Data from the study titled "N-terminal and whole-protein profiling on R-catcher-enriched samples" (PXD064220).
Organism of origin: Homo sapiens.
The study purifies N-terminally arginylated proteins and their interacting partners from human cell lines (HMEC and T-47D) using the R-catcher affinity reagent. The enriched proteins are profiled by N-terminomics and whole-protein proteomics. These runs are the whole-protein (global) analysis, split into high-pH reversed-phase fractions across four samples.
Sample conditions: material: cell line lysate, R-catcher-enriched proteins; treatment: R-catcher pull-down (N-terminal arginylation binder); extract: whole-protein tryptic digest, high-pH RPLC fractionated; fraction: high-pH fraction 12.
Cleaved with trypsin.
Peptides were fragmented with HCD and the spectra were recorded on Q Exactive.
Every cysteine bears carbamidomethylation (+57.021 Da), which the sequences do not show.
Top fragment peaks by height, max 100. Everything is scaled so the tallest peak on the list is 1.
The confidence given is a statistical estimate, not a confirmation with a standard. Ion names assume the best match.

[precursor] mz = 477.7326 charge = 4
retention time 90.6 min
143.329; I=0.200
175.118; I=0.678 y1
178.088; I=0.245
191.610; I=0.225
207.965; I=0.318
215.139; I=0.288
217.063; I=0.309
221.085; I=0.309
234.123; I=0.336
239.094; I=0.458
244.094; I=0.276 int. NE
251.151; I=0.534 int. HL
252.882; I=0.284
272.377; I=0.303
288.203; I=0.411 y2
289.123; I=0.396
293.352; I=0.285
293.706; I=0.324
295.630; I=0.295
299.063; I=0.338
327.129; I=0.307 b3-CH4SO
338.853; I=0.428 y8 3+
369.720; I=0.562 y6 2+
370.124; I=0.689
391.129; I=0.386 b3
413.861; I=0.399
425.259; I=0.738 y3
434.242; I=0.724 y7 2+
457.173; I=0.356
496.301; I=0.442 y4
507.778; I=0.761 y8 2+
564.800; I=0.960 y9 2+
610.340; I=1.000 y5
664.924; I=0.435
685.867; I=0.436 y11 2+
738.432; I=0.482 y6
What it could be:
#1 M(+15.99)NEFLENFEKNAHLR | 0.99
Molecular formula: C83H126N24O26S
Theoretical neutral mass: 1906.8996 Da
Precursor mass error: +0.9 ppm
Intensity explained: 57%
Bonds covered: 11 of 14
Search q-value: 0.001
Protein's organism: Homo sapiens
Measured neutral mass: 1906.901 Da